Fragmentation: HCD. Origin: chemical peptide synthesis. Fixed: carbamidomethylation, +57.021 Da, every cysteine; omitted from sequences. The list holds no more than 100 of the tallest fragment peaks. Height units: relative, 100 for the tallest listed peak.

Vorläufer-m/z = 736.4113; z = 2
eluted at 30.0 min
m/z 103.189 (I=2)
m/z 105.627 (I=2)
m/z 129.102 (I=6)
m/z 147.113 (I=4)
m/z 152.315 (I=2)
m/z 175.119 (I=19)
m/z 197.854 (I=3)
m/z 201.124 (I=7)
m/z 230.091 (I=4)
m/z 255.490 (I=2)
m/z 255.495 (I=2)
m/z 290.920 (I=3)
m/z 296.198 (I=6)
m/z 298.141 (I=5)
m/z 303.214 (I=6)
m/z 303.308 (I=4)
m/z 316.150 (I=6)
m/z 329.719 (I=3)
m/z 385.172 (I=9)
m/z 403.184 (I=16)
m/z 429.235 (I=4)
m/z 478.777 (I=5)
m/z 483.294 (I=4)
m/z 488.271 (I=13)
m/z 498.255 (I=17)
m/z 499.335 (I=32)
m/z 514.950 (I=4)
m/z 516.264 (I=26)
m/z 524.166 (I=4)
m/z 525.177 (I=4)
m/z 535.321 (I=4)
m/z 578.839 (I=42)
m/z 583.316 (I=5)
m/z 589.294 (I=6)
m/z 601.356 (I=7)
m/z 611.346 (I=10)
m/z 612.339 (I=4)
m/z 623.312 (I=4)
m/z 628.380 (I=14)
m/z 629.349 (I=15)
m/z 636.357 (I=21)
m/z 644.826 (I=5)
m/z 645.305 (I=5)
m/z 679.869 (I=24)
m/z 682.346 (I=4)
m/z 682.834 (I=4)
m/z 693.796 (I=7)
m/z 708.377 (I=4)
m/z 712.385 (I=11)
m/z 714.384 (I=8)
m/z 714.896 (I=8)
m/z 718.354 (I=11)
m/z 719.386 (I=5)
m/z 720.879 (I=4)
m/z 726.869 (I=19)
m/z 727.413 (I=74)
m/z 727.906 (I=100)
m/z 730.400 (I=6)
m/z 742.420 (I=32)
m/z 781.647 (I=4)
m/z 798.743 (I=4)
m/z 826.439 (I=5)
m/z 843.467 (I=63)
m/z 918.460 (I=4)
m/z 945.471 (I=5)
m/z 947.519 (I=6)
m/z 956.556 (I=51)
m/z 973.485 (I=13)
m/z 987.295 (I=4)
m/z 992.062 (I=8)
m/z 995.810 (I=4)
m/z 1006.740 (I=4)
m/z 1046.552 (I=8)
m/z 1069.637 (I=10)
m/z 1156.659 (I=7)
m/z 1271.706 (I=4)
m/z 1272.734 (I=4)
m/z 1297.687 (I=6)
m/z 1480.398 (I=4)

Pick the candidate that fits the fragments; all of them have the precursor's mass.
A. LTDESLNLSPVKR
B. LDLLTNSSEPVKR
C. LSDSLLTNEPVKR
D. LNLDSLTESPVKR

The answer is C. Ion matches (b and y): 7 for A, 7 for B, 23 for C and 6 for D.

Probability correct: 0.99
Peaks accounted for:
- 727.906: precursor-NH3++
- 727.413: precursor-H2O++
- 843.467: y(7)
- 956.556: y(8)
- 578.839: y(10)++
- 499.335: y(4)
- 742.420: y(6)
- 516.264: b(5)
- 679.869: y(12)++
- 636.357: y(11)++
- 175.119: y(1)
- 498.255: b(5)-H2O
- 403.184: b(4)
- 629.349: b(6)
- 628.380: y(5)
- 973.485: b(9)
- 488.271: a(5)
- 712.385: b(7)-H2O
- 1069.637: y(9)
- 611.346: b(6)-H2O
- 385.172: b(4)-H2O
- 201.124: b(2)
- 601.356: a(6)
- 1156.659: y(10)
- 730.400: b(7)
- 303.214: y(2)
- 1297.687: b(12)
- 316.150: b(3)
- 478.777: y(8)++
- 826.439: b(8)-H2O
- 298.141: b(3)-H2O
- 429.235: internal-DSLL
- 1271.706: y(11)
- 535.321: y(9)++